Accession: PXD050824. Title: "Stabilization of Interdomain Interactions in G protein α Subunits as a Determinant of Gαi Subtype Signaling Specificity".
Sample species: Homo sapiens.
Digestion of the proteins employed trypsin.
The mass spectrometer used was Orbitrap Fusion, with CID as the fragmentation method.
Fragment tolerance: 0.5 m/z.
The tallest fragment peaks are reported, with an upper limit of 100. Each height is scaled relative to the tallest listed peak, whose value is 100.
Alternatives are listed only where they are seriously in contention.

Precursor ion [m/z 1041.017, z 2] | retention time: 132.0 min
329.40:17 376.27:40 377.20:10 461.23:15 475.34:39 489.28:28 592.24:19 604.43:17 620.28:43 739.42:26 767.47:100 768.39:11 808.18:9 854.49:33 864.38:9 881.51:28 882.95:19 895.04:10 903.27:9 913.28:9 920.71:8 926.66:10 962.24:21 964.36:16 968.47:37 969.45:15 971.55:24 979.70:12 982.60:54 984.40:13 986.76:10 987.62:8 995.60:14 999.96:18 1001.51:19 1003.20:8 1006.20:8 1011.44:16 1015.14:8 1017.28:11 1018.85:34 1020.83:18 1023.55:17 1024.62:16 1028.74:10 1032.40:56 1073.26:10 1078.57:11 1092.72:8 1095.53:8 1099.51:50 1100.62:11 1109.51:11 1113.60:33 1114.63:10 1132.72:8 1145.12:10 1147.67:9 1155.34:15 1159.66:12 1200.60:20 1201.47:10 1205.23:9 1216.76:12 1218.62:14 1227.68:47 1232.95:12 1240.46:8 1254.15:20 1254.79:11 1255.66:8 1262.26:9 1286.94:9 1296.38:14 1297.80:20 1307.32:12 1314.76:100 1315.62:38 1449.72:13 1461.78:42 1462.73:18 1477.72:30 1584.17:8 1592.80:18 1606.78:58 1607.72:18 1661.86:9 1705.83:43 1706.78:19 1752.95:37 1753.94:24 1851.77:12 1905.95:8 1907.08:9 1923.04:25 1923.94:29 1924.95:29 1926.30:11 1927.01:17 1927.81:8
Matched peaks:
- y1, 376.27
- y2, 475.34
- y3, 604.43
- y5, 881.51
- y6, 982.60
- y7, 1113.60
- y8, 1227.68
- y9, 1314.76
- y10, 1461.78
- y11, 1592.80
- y12, 1752.95
- b1, 329.40
- b2, 489.28
- b3, 620.28
- b5, 854.49
- b6, 968.47
- b7, 1099.51
- b8, 1200.60
- b10, 1477.72
- b11, 1606.78
- b12, 1705.83
- a4, 739.42
- a10, 1449.72
- y4 or b4, 767.47
- p-18^2, 1032.40
- y1 13C, 377.20
- b6 13C, 969.45
- b7 13C, 1100.62
- y7 13C, 1114.63
- b8 13C, 1201.47
- y9 13C, 1315.62
- y10 13C, 1462.73
- b11 13C, 1607.72
- b12 13C, 1706.78
- y12 13C, 1753.94
Top candidate: [TMT6plex]-VC[Carbamidomethyl]MFSNMTNYEVK[TMT6plex], probability 0.99
Modifications: a TMT 6/10/11-plex tag on the N-terminus, carbamidomethylation on C2 and a TMT 6/10/11-plex tag on K13 | Matched intensity: 58% | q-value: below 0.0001 | Source protein: SH3 domain-binding protein 4 (SH3BP4, Q9P0V3) | Protein positions: 539-551 | Measured neutral mass: 2080.019 Da | Order not shown by the fragments: N9-Y10